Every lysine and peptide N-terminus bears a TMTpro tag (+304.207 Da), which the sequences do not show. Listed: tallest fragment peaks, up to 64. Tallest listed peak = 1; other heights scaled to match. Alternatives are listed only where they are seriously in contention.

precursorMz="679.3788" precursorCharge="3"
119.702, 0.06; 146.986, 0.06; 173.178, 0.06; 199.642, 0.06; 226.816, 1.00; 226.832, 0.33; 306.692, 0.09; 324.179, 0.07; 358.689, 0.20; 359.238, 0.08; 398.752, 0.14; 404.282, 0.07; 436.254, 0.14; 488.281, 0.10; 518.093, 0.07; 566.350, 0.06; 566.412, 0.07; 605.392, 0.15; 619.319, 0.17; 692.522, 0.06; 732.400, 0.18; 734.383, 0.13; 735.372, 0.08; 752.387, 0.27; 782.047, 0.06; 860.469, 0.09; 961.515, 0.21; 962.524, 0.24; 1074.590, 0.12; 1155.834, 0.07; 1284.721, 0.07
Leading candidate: MQTSPLLTQLMEALR (0.99)
Monoisotopic mass: 2035.1131 Da
Marked peaks: 359.238: y3, 436.254: b1, 488.281: y4, 619.319: y5, 732.400: y6, 734.383: b4-18, 735.372: b4-17, 752.387: b4, 860.469: y7, 961.515: y8, 962.524: b6, 1074.590: y9, 1284.721: y11

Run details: Proteolytic enzyme: trypsin. Acquisition was done on Orbitrap Fusion Lumos.